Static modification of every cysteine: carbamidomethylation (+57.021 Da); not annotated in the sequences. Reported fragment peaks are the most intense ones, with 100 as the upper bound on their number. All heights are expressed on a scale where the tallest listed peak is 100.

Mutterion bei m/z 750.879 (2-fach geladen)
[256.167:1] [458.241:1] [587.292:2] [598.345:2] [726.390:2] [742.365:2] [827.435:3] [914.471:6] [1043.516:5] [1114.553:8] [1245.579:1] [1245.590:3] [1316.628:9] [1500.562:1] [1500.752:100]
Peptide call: ALAMAESTEK(+86.04)HAR
Certainty: 85%
Also possible: another sequence or form [15%]
Modified residues: hydroxyisobutyrylation on K10 | Explained intensity: 97% | Cleavages seen: 7 of 12 | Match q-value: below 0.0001 | From protein: E3 ubiquitin-protein ligase HUWE1 (Huwe1, Q7TMY8) | Protein positions: 2163-2175
Fragment annotation: 726.39 is y(5), 827.44 is y(6), 914.47 is y(7), 1043.52 is y(8), 1114.55 is y(9), 1245.59 is y(10), 1316.63 is y(11), 256.17 is b(3), 458.24 is b(5), 587.29 is b(6), 742.37 is prec-17(2+), 1500.75 is prec

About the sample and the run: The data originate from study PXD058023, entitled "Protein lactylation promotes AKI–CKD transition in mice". The sample was taken from Mus musculus. Conditions of this sample: material: kidney. Cleaved with trypsin. Acquisition was done on timsTOF Pro. The peak lists were processed by MaxQuant, which moves fragments of known charge to their 1+ m/z.